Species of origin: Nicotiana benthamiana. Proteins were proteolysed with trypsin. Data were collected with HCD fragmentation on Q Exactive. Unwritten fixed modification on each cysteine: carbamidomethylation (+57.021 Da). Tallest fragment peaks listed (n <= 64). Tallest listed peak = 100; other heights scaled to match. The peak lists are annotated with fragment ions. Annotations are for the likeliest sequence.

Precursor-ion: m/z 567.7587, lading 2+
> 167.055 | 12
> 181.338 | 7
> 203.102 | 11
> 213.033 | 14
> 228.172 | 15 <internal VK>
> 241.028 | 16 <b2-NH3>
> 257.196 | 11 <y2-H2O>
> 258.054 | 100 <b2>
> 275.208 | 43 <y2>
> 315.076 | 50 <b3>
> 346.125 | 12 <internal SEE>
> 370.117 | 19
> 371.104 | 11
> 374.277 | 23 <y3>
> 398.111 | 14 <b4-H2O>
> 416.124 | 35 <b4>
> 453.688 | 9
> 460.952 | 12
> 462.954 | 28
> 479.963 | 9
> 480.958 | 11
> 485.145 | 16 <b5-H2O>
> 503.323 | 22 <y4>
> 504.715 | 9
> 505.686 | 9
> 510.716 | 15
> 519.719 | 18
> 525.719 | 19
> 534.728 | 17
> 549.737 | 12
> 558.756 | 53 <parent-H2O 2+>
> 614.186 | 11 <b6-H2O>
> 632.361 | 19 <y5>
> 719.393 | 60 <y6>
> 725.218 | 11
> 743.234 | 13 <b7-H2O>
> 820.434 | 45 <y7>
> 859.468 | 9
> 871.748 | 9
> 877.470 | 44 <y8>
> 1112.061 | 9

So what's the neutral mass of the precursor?
Computed: 1133.503 Da. Method: (m/z − 1.00728) × 2.

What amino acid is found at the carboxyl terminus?
That is lysine (K).

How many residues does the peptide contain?
10 residues long.

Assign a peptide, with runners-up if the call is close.
  CN(-nh3)GTSEEVKK (good)